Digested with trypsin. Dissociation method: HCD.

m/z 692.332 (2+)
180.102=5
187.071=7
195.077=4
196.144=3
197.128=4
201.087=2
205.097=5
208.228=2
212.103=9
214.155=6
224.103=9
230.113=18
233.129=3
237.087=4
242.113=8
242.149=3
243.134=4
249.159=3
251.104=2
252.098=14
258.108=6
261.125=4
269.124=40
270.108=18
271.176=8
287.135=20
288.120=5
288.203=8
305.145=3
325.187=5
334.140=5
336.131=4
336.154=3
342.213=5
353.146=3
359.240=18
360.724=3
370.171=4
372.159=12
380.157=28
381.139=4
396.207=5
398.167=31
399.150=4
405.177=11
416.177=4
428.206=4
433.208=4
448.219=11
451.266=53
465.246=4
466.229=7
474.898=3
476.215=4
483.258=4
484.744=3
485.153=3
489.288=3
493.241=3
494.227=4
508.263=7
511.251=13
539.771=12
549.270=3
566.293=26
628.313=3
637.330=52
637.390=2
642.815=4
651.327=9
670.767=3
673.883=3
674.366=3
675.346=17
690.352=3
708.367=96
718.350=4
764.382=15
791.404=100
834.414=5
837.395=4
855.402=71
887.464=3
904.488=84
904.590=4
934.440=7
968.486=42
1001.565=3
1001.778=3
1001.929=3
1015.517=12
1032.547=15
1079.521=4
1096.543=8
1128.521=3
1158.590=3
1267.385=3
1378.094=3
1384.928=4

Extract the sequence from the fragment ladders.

Converting the precursor at m/z 692.332 (2+) to neutral mass gives 1382.649 Da.

Here is the y series, read from the C-terminus and starting from water plus a proton (19.018):
y2 288.203: +269.185 = a gap (could be L/I + R, in either order)
y3 451.266: +163.063 = Y
y4 566.293: +115.027 = D
y5 637.330: +71.037 = A
y6 708.367: +71.037 = A
y7 855.402: +147.035 = M(+15.99)
y8 968.486: +113.084 = L/I
y9 1096.543: +128.057 = Q
What is left from the last y ion to MH+: 287.11 = a gap (could be T + W, in either order)

b ladder (N-terminus first), start = proton (1.007):
b 187.071: +186.064 = a gap (could be W, or A + D, or E + G, in either order)
b 288.120: +101.049 = T
b 416.177: +128.057 = Q

From these steps alone: {186.064}TQLM[Oxidation]AADY{269.185}. I and L are not distinguished.

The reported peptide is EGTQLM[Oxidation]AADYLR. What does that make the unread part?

The gap of 186.064 is EG, calculated 186.064.
The gap of 269.185 is LR, calculated 269.185.
Whole peptide: calculated 1382.650 Da, measured 1382.649.

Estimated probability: 99%
Interpreted peaks: y2 at 288.203; y3 at 451.266; y4 at 566.293; y5 at 637.330; y6 at 708.367; y7 at 855.402; y7^2 at 428.206; y8 at 968.486; y8^2 at 484.744; y9 at 1096.543; b2 at 187.071; b3 at 288.120; b4 at 416.177; y2-17 at 271.176; y4-17 at 549.270; y6-18 at 690.352; y7-64 at 791.404; y7-18 at 837.395; y7-64^2 at 396.207; y8-64 at 904.488; y9-64 at 1032.547; y9-17 at 1079.521; y9-18^2 at 539.771; b3-18 at 270.108; b4-18 at 398.167; b4-17 at 399.150; b5-18 at 511.251; int TQ-18 at 212.103; int QL-28 at 214.155; int TQ at 230.113; int LM[Oxidation]-28 at 233.129; int QL at 242.149; int AAD at 258.108; int LM[Oxidation] at 261.125; int GTQ-18 at 269.124; int GTQ at 287.135